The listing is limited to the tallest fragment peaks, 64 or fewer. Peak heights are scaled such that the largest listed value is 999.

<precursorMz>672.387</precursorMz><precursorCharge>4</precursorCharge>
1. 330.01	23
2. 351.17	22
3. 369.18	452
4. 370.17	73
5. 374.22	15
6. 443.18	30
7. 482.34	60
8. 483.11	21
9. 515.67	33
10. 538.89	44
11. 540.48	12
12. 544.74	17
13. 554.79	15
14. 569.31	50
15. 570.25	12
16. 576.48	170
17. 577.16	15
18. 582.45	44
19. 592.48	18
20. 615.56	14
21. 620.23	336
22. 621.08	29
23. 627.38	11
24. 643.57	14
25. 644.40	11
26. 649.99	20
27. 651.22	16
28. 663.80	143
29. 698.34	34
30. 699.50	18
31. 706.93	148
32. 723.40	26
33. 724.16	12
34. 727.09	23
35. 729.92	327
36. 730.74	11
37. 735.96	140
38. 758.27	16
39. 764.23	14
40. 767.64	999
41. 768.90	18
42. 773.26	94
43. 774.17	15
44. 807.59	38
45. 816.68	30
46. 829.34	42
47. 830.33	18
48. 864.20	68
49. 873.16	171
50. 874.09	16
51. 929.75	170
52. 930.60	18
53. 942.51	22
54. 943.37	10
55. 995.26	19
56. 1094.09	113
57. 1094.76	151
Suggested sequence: [TMT6plex]-AAAQK[TMT6plex]LEQFVSILMESIPPR (confident)
Formula: C116[13C]8H206N28[15N]2O33S | Share of listed intensity explained: 33% | Bonds covered: 10 of 19 | Residues the ladder does not order: A1-A3, Q4-F9, P18-R20
Annotation:
1. 330.01	23 n/a
2. 351.17	22 y3-H2O
3. 369.18	452 y3
4. 370.17	73 y3 iso1
5. 374.22	15 n/a
6. 443.18	30 b3
7. 482.34	60 y4
8. 483.11	21 n/a
9. 515.67	33 n/a
10. 538.89	44 n/a
11. 540.48	12 n/a
12. 544.74	17 n/a
13. 554.79	15 n/a
14. 569.31	50 y5
15. 570.25	12 y5 iso1
16. 576.48	170 n/a
17. 577.16	15 n/a
18. 582.45	44 n/a
19. 592.48	18 n/a
20. 615.56	14 n/a
21. 620.23	336 n/a
22. 621.08	29 n/a
23. 627.38	11 n/a
24. 643.57	14 n/a
25. 644.40	11 n/a
26. 649.99	20 n/a
27. 651.22	16 n/a
28. 663.80	143 n/a
29. 698.34	34 y6
30. 699.50	18 y6 iso1
31. 706.93	148 n/a
32. 723.40	26 b9 2+
33. 724.16	12 n/a
34. 727.09	23 n/a
35. 729.92	327 n/a
36. 730.74	11 n/a
37. 735.96	140 n/a
38. 758.27	16 n/a
39. 764.23	14 n/a
40. 767.64	999 n/a
41. 768.90	18 n/a
42. 773.26	94 b10 2+
43. 774.17	15 n/a
44. 807.59	38 b11-H2O 2+
45. 816.68	30 b11 2+
46. 829.34	42 y7
47. 830.33	18 y7 iso1
48. 864.20	68 n/a
49. 873.16	171 b12 2+
50. 874.09	16 n/a
51. 929.75	170 b13 2+
52. 930.60	18 n/a
53. 942.51	22 y8
54. 943.37	10 y8 iso1
55. 995.26	19 n/a
56. 1094.09	113 b16-H2O 2+
57. 1094.76	151 n/a

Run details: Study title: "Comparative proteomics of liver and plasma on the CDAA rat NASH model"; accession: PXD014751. Origin (species): Rattus norvegicus. Sample details: strain: Han Wistar (RjHan:WI); time: 12 weeks on diet; diet: CDAA and CSAA animals mixed in one TMT plex. Cleaved with trypsin. Instrument and fragmentation method: Orbitrap Fusion Lumos, CID. Fragments were measured at unit resolution, so match them within 0.5 m/z.